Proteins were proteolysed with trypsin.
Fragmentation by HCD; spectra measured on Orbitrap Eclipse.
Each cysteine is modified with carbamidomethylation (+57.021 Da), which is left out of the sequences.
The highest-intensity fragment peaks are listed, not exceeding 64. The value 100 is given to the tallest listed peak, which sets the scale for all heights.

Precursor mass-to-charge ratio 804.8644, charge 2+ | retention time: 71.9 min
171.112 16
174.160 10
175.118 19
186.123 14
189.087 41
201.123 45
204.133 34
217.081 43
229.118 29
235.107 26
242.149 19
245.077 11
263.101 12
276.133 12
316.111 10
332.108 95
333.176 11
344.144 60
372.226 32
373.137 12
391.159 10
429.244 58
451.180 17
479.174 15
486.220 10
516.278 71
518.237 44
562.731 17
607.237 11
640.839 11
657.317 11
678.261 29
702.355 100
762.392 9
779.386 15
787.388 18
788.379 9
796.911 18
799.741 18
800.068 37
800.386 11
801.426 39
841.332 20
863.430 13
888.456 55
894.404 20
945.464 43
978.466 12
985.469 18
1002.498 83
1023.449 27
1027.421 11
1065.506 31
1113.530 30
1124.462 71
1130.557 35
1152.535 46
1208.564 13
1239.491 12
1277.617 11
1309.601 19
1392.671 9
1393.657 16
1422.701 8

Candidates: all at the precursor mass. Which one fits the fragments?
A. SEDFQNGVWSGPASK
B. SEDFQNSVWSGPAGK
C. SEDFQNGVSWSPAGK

Candidate B.

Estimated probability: 99%
Annotation: y2 +GK 204.133, y4 +PA 372.226, y5 +G 429.244, y6 +S 516.278, y7 +W 702.355, y8 +V 801.426, y9 +S 888.456, y10 +N 1002.498, y11 +Q 1130.557, y12 +F 1277.617, y13 +D 1392.671, b2 +SE 217.081, b3 +D 332.108, b4 +F 479.174, b5 +Q 607.237, y2-H2O 186.123, y10-NH3 985.469, y11-NH3 1113.530, a2 189.087, a4 451.180, int DF-CO 235.107, int ED 245.077, int DF 263.101, int FQ 276.133, int DFQ 391.159
Another precursor seems to contribute: QLFHPEQLITGKEDAANNYAR [z=3] - y1 175.118, b2 242.149, y8 894.404, y9 1023.449, y11 1208.564, y13 1422.701